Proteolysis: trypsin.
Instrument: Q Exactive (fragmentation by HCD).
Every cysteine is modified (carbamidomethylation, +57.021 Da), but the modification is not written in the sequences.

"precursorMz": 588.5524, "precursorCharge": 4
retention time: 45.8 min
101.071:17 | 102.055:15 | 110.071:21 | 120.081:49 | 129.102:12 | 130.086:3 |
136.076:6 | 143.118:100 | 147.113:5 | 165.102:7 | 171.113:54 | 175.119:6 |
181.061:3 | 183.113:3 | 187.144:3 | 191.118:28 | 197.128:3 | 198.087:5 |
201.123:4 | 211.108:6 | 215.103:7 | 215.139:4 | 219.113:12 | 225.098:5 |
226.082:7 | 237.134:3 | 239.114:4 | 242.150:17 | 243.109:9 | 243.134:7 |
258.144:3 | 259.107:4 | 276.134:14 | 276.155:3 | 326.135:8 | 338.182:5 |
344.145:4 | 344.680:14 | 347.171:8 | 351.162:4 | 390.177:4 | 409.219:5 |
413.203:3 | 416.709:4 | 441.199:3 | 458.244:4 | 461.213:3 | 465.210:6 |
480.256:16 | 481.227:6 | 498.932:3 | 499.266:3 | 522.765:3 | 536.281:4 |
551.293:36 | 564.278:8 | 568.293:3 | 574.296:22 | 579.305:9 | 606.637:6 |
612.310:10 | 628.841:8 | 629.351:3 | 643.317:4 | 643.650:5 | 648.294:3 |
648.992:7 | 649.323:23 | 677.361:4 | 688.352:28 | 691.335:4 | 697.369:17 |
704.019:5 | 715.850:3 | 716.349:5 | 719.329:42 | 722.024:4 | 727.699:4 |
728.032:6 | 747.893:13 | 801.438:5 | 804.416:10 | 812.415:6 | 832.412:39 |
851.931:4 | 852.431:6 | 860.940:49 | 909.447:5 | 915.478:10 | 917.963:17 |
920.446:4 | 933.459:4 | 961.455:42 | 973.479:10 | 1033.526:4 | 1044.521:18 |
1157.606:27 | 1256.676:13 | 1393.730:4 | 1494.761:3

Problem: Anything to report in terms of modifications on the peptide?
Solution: Yes, the following: deamidation on Q8.

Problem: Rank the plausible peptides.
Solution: AVAFQNPQ[+0.9840]THVIENLHAAAYR
Assignment confidence: almost certain, 98%

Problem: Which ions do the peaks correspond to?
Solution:
| m/z | ion |
|---|---|
| 143.12 | a2 |
| 171.11 | b2 |
| 120.08 | immonium F |
| 860.94 | y15 2+ |
| 551.29 | y5 |
| 191.12 | internal AF-CO |
| 688.35 | y6 |
| 1157.61 | y10 |
| 574.30 | y15 3+ |
| 110.07 | immonium H |
| 1044.52 | y9 |
| 101.07 | immonium Q |
| 917.96 | y16 2+ |
| 697.37 | y12 2+ |
| 242.15 | b3 |
| 480.26 | y4 |
| 102.06 | immonium E |
| 344.68 | y6 2+ |
| 276.13 | internal FQ |
| 747.89 | y13 2+ |
| 1256.68 | y11 |
| 219.11 | internal AF |
| 915.48 | y8 |
| 973.48 | y17-NH3 2+ |
| 612.31 | y16 3+ |
| 243.11 | internal QN |
| 579.31 | y10 2+ |
| 628.84 | y11 2+ |
| 347.17 | internal AFQ |
| 564.28 | internal PQ[+0.9840]THV |
| 243.13 | internal IE |
| 728.03 | y19 3+ 13C |
| 812.42 | y14 2+ |
| 465.21 | internal PQ[+0.9840]TH |
| 175.12 | y1 |
| 136.08 | immonium Y |
| 852.43 | y15-NH3 2+ |
| 338.18 | y2 |
| 801.44 | y7 |
| 909.45 | y16-NH3 2+ |
| 409.22 | y3 |
| 704.02 | y18 3+ |
| 1393.73 | y12 |
| 727.70 | y19 3+ |
| 677.36 | internal PQ[+0.9840]THVI |
| 851.93 | y15-H2O 2+ |
| 215.14 | internal IE-CO |
| 239.11 | internal TH |
| 458.24 | y8 2+ |
| 390.18 | internal FQN |
| 522.77 | y9 2+ |
| 237.13 | internal HV |
| 461.21 | internal AFQN |
| 499.27 | b5-H2O |
| 498.93 | y13 3+ |

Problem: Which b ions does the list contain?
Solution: b2 and b3.

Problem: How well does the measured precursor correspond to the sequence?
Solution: Theory gives m/z 588.5527; the error is then -0.6 ppm.

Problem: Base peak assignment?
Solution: It is a2 at m/z 143.118: the first 2 residues (AV), charge 1+, minus CO.

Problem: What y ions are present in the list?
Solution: y1, y2, y3, y4, y5, y6, y7, y8, y9, y10, y11, y12, y13, y14, y15, y16, y18 and y19.